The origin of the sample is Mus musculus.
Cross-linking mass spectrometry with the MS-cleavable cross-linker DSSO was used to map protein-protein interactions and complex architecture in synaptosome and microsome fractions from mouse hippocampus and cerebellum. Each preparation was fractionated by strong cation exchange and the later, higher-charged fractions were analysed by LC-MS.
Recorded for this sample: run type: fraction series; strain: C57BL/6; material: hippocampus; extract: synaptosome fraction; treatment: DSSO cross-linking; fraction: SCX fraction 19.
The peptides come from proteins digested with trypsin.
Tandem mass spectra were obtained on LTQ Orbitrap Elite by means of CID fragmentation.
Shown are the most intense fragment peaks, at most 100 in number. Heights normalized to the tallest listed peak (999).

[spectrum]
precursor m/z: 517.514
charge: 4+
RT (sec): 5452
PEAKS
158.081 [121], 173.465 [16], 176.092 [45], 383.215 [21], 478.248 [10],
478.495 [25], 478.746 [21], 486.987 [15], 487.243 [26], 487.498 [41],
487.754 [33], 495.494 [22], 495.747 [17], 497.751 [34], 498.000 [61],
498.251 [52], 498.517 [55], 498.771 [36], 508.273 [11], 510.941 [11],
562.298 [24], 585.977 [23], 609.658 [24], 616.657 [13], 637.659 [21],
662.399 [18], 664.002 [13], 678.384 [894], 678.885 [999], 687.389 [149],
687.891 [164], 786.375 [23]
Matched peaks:
383.215 → y3 +AHR
562.298 → y14^3
585.977 → y15^3 +A
609.658 → y16^3 +A
786.375 → b14^2
Best candidate: (pyro)-QEAAEEREAIRGFTIAHR
Reliability: 0.90
Close rivals: n/a
Share of listed intensity explained: 4% | Bonds covered: 5 of 17 | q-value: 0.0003 | Protein: Serine/threonine-protein phosphatase 2B catalytic subunit gamma isoform (Ppp3cc, P48455) | Protein's organism: Mus musculus | Observed mass: 2066.027 Da | Order not shown by the fragments: Q1-E2, E5-T14, A16-R18